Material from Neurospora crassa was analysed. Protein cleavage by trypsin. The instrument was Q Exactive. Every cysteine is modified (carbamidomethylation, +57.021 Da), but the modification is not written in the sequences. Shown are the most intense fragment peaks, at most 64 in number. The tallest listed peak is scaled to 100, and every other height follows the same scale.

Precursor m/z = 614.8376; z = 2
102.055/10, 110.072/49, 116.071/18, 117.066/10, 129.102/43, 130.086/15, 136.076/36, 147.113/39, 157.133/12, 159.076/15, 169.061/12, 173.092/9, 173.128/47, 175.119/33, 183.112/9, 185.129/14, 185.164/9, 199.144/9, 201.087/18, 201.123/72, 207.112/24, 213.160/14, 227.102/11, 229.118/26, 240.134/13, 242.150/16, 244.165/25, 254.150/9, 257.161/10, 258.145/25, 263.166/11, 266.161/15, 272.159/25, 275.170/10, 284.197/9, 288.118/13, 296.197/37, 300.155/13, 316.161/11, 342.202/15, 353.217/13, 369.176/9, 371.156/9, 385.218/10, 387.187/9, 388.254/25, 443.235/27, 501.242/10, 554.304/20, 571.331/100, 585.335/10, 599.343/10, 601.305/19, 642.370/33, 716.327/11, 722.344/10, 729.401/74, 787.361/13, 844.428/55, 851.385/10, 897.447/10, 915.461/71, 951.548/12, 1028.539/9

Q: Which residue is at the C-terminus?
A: Lysine, K.

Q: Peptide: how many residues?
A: 12 amino acid residues.

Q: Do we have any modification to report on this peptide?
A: No modifications to list.

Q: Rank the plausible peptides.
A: LSIADSAPGNRK - 99%

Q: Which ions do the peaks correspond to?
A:
y1 +K: 147.113
y5: 571.331
y6 +A: 642.370
y7 +S: 729.401
y8 +D: 844.428
y9 +A: 915.461
y10 +I: 1028.539
b2 +LS: 201.123
y1-H2O: 129.102
y1-NH3: 130.086
y5-NH3: 554.304
y9-H2O: 897.447
b2-H2O: 183.112
b3-H2O: 296.197
a2: 173.128
int. IA-CO: 157.133
int. SA: 159.076
int. IA: 185.129
int. SIA-H2O: 254.150
int. SIA: 272.159
int. IAD: 300.155
int. DSAP: 371.156
int. SIAD: 387.187

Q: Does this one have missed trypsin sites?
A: Count: 1. Location: after R11.

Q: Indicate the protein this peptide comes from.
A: Casein kinase substrate phosphoprotein PP28 domain-containing protein (NCU06101, Q7S5I6), residues 164 to 175.

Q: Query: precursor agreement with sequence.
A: Theoretical m/z 614.8359; mass error +2.8 ppm.